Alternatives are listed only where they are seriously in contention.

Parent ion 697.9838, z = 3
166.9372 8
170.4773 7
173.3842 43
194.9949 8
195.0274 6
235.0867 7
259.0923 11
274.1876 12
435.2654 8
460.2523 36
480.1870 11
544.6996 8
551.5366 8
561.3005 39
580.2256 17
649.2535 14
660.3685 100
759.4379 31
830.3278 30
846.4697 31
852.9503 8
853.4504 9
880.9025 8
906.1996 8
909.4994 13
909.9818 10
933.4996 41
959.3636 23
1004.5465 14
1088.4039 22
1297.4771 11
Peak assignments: 259.0923 internal EE, 274.1876 y2, 460.2523 y4, 561.3005 y5, 660.3685 y6, 759.4379 y7, 830.3278 b7, 846.4697 y8, 933.4996 y9, 959.3636 b8, 1004.5465 y10, 1088.4039 b9
Assignment: M[+15.9949]AFDAFMEEASSVVTGEVR (0.70); MAFDAFM[+15.9949]EEASSVVTGEVR (0.25)
The fragments leave the site open.
Protein match: Argininosuccinate synthase (argG, A0A0D8FSV4)
Residues: 318-336
Neutral mass: 2090.930 Da

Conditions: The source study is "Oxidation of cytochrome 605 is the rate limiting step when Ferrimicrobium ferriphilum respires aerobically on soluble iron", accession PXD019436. The biological source of the sample is Ferrimicrobium acidiphilum DSM 19497. Sample details: strain: DSM 19497; material: cells. The digestion used trypsin. Instrument: Orbitrap Fusion, HCD.